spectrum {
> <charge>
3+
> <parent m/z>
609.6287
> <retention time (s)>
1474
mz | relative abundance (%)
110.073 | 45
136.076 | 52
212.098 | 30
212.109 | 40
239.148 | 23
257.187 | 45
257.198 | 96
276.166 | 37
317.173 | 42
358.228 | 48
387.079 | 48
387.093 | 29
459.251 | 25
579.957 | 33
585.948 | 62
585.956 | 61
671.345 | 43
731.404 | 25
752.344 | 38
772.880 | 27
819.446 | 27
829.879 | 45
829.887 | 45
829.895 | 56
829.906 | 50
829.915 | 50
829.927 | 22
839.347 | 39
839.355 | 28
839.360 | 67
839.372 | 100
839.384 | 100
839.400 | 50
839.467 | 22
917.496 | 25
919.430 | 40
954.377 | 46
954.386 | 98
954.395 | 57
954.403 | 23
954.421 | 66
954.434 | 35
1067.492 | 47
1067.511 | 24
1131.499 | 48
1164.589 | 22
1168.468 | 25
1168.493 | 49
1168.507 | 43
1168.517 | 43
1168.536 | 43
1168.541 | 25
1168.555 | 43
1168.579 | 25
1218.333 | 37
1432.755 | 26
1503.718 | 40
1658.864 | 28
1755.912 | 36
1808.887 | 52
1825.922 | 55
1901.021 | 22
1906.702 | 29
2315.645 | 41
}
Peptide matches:
* APNTFKTLDSWRDEF - probable
PTMs: none
Monoisotopic mass: 1825.8635 Da
Precursor error: +0.4 ppm
Matched intensity: 16%
Cleavages seen: 8 of 14
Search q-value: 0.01
From protein: Ras-related protein Rab-7a (RAB7A, P51149)
Protein positions: 92-106
Measured neutral mass: 1825.864 Da
Fragment assignments:
y5 752.344
y6 839.372
y7 954.395
y8 1067.492
y9 1168.536
y12^2 772.880
y13^2 829.895
y14^3 585.956

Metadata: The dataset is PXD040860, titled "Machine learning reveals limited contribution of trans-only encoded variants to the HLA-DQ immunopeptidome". The sample was sourced from Homo sapiens. Conditions of this sample: run type: fraction series; strain: IHW09004; material: HLA-homozygous B lymphoblastoid cells; medium: RPMI with 15% fetal bovine serum and sodium pyruvate; extract: HLA-DQ-bound peptides (SPVL3 antibody affinity eluate); fraction: RP-HPLC fraction 24. Was there a digestion step? No, the peptides were measured without protease treatment. Which instrument? TripleTOF 5600.